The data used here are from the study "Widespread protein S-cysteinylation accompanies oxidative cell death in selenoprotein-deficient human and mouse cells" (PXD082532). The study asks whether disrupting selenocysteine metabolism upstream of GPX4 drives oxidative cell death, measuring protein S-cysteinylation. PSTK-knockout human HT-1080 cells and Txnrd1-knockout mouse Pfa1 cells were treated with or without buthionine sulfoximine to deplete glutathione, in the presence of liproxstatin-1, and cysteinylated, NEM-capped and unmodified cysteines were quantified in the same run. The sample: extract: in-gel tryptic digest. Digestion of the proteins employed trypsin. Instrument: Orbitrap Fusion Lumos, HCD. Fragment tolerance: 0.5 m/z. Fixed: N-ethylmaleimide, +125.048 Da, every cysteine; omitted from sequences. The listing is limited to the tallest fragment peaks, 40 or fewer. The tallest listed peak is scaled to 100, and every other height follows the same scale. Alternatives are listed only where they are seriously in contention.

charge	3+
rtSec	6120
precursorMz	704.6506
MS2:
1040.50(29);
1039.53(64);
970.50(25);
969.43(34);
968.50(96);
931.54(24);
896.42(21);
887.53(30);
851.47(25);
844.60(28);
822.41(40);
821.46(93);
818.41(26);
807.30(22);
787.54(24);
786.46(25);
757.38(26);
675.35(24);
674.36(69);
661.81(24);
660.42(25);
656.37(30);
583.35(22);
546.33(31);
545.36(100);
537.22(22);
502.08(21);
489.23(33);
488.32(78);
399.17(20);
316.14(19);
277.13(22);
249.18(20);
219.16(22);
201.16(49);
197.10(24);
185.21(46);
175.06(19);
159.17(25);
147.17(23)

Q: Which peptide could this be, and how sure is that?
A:
1. LATGSDDNCAAFFEGPPFK, 99%

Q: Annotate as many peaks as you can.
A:
147.17 y1+
488.32 y4+
545.36 y5+
674.36 y6+
821.46 y7+
968.50 y8+
1039.53 y9+
185.21 b2+
660.42 b7+
502.08 b9++
537.22 b10++
277.13 y2-NH3+
757.38 b8-NH3+
489.23 y4+ 13C
546.33 y5+ 13C
675.35 y6+ 13C
822.41 y7+ 13C
969.43 y8+ 13C
1040.50 y9+ 13C

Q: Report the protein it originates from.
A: WD repeat-containing protein 1 (WDR1, O75083, Homo sapiens), residues 162 to 180; number of other genes with the same peptide: 1.